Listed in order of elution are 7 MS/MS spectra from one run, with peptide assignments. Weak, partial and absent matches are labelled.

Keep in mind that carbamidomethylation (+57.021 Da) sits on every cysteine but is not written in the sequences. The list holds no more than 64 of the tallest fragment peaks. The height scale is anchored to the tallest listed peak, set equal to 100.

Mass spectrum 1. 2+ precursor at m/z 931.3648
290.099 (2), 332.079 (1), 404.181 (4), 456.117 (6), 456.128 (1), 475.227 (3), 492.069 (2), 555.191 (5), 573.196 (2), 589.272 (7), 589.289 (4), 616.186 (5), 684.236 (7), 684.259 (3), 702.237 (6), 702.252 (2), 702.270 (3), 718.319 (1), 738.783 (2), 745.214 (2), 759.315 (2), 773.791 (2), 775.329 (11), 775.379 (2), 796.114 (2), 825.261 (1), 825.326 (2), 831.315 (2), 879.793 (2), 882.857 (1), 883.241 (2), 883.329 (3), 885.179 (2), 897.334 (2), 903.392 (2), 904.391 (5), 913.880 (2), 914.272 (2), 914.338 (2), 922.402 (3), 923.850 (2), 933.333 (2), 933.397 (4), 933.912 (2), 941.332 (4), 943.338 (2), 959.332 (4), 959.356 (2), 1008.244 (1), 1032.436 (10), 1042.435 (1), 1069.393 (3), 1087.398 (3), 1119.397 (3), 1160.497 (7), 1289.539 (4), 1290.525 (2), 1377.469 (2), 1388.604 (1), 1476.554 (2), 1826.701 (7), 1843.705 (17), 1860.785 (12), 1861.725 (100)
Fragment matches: 475.23 [y4] | 589.27 [y5 +N] | 718.32 [y6 +E] | 775.33 [y7 +G] | 903.39 [y8 +Q] | 1032.44 [y9 +E] | 1160.50 [y10 +Q] | 1289.54 [y11 +E] | 1388.60 [y12 +V] | 573.20 [b4] | 702.24 [b5 +E] | 959.33 [b7 +QE] | 1087.40 [b8 +Q] | 456.12 [b3-18] | 555.19 [b4-18] | 684.24 [b5-18] | 941.33 [b7-18] | 1069.39 [b8-18] | 1861.73 [p]
Peptide call: ETY[+79.9663]VEQEQGENANDR (0.99)

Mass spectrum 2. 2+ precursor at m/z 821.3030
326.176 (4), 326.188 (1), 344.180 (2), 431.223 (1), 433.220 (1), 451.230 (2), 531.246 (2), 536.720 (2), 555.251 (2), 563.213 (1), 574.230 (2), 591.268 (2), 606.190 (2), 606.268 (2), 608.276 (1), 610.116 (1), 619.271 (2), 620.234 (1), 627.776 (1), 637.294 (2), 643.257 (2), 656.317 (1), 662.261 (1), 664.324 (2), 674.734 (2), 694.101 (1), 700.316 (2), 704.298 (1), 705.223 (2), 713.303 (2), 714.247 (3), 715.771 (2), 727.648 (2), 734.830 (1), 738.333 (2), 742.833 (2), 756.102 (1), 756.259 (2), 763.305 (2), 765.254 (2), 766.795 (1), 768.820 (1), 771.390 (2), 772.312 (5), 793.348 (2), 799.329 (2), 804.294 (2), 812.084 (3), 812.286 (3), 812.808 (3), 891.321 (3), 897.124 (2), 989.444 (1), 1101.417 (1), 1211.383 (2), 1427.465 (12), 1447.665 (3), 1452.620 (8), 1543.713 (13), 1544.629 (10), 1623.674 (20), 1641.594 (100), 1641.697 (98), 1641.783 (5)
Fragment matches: 451.23 [y3 +FER] | 637.29 [y5 +DA] | 804.29 [y6 +S[+79.9663]] | 891.32 [y7 +S] | 1211.38 [y9 +CC] | 606.19 [y9^2] | 1427.47 [y11 +ES] | 714.25 [y11^2] | 344.18 [b3 +LTE] | 433.22 [y3-18] | 619.27 [y5-18] | 793.35 [y7-98] | 705.22 [y11-18^2] | 715.77 [y12-98^2] | 756.26 [y12-17^2] | 326.18 [b3-18] | 772.31 [p-98^2] | 812.29 [p-18^2] | 1641.59 [p]
Peptide call: LTESCCSS[+79.9663]DAFER (0.85); or LTESCCS[+79.9663]SDAFER (0.05)
The doubt is over which residue is modified.

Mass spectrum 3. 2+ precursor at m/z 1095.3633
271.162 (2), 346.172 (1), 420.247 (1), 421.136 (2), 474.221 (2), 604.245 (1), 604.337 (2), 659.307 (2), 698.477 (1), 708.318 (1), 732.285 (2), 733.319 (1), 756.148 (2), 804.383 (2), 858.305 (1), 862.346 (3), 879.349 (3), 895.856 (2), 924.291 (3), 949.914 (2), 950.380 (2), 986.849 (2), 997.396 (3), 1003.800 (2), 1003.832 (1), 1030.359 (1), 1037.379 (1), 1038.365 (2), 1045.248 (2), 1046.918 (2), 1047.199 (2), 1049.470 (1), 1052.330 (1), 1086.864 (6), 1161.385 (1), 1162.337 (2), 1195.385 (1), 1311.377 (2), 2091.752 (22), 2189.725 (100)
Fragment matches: 733.32 [y7] | 862.35 [y8 +E] | 1311.38 [y11 +S[+79.9663]DS[+79.9663]] | 732.29 [b6] | 879.35 [b7 +F] | 1161.39 [b9 +S[+79.9663]D] | 1086.86 [p-17^2] | 2189.73 [p]
Peptide call: IACEEEFS[+79.9663]DS[+79.9663]EEEGEGGR (0.90)

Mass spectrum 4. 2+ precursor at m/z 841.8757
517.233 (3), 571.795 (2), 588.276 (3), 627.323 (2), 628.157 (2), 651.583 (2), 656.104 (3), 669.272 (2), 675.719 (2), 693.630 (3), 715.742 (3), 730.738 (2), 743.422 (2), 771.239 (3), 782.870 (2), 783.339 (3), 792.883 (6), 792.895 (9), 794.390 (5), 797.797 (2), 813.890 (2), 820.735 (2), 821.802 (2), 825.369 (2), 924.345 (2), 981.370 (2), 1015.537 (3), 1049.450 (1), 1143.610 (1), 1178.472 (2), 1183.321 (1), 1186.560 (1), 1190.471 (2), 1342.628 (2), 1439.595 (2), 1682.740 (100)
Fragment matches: 571.80 [y10^2] | 1178.47 [b11] | 1439.60 [b13 +FN] | 669.27 [b7-98] | 825.37 [b8-98] | 792.88 [p-98^2] | 1682.74 [p]
Peptide call: GGCVS[+79.9663]PERGPTFNPK (0.80); or GGCVSPERGPT[+79.9663]FNPK (0.10)
The doubt is over which residue is modified.

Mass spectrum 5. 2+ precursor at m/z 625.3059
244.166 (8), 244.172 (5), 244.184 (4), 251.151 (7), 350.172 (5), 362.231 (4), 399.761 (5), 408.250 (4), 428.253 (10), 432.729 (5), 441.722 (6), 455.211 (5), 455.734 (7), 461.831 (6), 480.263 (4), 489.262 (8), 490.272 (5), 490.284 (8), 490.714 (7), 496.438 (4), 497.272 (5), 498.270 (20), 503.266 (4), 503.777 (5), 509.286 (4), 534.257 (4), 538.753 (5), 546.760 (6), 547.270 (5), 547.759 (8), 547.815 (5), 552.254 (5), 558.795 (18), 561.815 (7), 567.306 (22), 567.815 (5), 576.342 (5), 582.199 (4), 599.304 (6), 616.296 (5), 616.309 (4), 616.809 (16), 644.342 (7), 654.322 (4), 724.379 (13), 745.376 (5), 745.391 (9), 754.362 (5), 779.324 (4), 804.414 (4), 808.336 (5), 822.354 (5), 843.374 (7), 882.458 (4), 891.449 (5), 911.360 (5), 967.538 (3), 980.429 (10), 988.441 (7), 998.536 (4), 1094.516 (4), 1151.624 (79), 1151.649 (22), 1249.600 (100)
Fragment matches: 244.17 [y2 +PK] | 428.25 [y4 +PS] | 843.37 [y7 +TFS[+79.9663]] | 980.43 [y8 +H] | 490.71 [y8^2] | 547.27 [y9^2 +L] | 822.35 [b7] | 552.25 [b10^2 +PSP] | 497.27 [y5-98] | 644.34 [y6-98] | 745.39 [y7-98] | 882.46 [y8-98] | 441.72 [y8-98^2] | 498.27 [y9-98^2] | 538.75 [y9-17^2] | 547.82 [y10-98^2] | 490.27 [b5-18] | 724.38 [b7-98] | 988.44 [b9-18] | 503.27 [b10-98^2] | 616.30 [p-18^2] | 1249.60 [p]
Peptide call: GVLHTFS[+79.9663]PSPK (0.80); or GVLHT[+79.9663]FSPSPK (0.20)
The doubt is over which residue is modified.

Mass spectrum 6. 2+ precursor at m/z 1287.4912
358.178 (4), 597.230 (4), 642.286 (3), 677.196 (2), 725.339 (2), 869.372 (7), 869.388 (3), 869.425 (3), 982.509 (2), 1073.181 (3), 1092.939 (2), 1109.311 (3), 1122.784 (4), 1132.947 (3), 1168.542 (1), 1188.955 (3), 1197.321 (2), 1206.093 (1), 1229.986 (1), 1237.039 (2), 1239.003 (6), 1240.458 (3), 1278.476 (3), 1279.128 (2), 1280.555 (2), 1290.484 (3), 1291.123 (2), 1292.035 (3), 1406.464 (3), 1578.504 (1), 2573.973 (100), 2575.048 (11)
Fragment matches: 869.37 [y7] | 1168.54 [y10 +EGL] | 358.18 [b4] | 1406.46 [b12] | 1280.56 [y11-17] | 1278.48 [p-18^2] | 2573.97 [p]
Peptide call: QASASY[+79.9663]DSEEEEEGLPMSYDEK (0.45); or QASASYDS[+79.9663]EEEEEGLPMSYDEK (0.05); or QASAS[+79.9663]YDSEEEEEGLPMSYDEK (0.05)
The doubt is over which residue is modified.

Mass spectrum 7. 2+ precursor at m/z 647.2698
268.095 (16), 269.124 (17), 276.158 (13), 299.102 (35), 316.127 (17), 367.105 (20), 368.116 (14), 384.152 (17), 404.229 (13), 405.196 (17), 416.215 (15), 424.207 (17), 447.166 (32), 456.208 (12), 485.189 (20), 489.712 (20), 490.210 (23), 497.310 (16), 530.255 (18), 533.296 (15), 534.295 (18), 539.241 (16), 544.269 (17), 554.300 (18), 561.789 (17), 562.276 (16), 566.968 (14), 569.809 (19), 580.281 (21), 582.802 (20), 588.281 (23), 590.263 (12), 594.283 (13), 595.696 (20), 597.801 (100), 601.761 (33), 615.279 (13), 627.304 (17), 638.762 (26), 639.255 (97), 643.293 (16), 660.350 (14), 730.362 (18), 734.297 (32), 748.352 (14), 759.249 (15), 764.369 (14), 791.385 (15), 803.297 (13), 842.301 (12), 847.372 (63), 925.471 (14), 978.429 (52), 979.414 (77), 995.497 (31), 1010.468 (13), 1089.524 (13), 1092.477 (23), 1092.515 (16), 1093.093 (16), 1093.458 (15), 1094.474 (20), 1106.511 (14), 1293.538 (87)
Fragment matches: 404.23 [y4] | 734.30 [y6 +Y[+79.9663]S] | 847.37 [y7 +I] | 978.43 [y8 +M] | 489.71 [y8^2] | 316.13 [b2 +WE] | 447.17 [b3 +M] | 803.30 [b5 +IY[+79.9663]] | 638.76 [p-17^2] | 1293.54 [p] | 490.21 [y8^2+i]
Peptide call: WEMIY[+79.9663]SGATR (0.95); or WEMIYS[+79.9663]GATR (0.05)
The doubt is over which residue is modified.

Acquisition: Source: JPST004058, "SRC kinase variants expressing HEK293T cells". Sampled organism(s): Homo sapiens. The sample: strain: HEK293T; material: cell lysate; extract: TiO2 phosphopeptide enrichment. The enzyme used for digestion was trypsin.